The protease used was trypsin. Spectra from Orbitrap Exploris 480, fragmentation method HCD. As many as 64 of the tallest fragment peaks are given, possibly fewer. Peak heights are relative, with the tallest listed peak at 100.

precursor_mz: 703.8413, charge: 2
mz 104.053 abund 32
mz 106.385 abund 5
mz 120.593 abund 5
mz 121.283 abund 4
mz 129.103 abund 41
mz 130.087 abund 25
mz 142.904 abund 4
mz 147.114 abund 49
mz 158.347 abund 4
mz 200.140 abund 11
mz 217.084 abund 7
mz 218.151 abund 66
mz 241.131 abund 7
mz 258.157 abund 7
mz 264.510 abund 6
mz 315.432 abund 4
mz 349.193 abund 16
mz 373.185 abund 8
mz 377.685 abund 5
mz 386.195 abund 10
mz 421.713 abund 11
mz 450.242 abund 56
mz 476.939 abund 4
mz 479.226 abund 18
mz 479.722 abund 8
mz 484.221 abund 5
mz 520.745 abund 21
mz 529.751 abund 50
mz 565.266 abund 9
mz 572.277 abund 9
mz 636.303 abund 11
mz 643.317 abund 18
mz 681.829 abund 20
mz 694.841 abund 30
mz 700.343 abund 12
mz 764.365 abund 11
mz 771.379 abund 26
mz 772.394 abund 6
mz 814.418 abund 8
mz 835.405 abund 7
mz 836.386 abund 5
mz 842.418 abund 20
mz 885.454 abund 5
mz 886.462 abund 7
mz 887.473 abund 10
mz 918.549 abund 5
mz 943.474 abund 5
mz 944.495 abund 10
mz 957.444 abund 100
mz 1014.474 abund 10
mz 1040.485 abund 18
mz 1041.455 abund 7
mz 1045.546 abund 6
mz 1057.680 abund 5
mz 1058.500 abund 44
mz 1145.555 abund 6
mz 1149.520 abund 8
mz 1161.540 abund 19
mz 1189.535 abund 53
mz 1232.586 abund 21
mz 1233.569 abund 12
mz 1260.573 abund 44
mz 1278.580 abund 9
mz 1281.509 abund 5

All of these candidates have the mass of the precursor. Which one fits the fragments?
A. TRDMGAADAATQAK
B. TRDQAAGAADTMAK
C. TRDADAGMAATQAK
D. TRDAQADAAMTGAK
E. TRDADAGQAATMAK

Answer: B

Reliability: 99%
Annotation:
  147.11 y1
  218.15 y2
  349.19 y3
  450.24 y4
  565.27 y5
  636.30 y6
  764.37 y8
  835.41 y9
  1149.52 y12
  258.16 b2
  373.19 b3
  572.28 b5
  643.32 b6
  700.34 b7
  771.38 b8
  386.20 b8²⁺
  842.42 b9
  421.71 b9²⁺
  957.44 b10
  479.23 b10²⁺
  1058.50 b11
  529.75 b11²⁺
  1189.54 b12
  1260.57 b13
  129.10 y1-H2O
  130.09 y1-NH3
  200.14 y2-H2O
  241.13 b2-NH3
  484.22 b4-NH3
  377.69 b8-NH3²⁺
  1040.49 b11-H2O
  1041.46 b11-NH3
  520.75 b11-H2O²⁺
  814.42 a9
  1161.54 a12
  694.84 prec-H2O²⁺
  217.08 int(DT)
  104.05 immonium M